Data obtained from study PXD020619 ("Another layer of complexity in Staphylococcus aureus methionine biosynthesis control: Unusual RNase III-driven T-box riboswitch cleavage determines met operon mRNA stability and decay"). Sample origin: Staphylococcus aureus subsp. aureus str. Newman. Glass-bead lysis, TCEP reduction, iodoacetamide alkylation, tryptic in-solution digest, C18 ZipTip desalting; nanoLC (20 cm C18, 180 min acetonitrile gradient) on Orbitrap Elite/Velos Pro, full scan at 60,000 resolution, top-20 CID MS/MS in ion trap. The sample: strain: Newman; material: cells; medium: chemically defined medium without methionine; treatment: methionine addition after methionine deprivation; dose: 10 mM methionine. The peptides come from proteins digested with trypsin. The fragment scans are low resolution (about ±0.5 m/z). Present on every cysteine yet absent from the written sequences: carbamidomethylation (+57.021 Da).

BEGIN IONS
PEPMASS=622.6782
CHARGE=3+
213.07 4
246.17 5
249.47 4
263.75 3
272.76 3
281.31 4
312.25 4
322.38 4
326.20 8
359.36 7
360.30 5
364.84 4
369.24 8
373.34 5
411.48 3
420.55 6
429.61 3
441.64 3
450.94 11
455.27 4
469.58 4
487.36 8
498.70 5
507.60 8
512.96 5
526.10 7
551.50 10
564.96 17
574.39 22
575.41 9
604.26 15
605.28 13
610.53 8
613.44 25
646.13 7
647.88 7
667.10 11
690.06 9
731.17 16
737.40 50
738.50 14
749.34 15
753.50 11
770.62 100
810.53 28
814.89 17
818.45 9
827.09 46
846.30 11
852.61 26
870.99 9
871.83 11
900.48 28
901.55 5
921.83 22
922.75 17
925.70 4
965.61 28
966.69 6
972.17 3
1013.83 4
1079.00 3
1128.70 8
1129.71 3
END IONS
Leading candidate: (+26.02)-QIHKIADEAYPSIKAR [0.75]
Fragment ions: y2 = 246.17, b6++ = 359.36, y4 = 487.36, b15+++ = 564.96, y5 = 574.39, b15++ = 846.30